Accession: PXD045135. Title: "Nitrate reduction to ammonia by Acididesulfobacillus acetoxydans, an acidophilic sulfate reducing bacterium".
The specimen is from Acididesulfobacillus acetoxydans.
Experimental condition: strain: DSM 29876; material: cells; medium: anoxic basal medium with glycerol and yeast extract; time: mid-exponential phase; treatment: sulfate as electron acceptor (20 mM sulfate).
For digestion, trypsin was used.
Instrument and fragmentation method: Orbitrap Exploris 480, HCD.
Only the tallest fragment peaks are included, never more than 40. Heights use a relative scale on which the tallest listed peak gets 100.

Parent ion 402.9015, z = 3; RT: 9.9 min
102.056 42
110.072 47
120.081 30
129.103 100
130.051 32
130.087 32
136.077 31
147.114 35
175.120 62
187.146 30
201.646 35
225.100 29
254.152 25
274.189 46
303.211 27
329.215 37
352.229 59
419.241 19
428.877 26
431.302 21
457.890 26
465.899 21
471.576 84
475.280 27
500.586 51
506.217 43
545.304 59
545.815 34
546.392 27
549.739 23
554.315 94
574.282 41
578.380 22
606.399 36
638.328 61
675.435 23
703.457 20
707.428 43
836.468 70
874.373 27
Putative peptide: VGTIEEFKKR (0.99)
PTMs: none | Chemical formula: C54H91N15O16 | Intensity explained: 34% | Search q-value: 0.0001 | Protein: TIGR02677 family protein (DEACI_0469, A0A8S0W367) | Location: 86-95 | Organism: Acididesulfobacillus acetoxydans | Neutral mass: 1205.683 Da
What each peak is: immonium E 102.056 | immonium F 120.081 | a2 129.103 | y1 175.120 | y7++ 475.280 | y9-H2O++ 545.304 | y9++ 554.315 | y4 578.380 | y5 707.428 | y6 836.468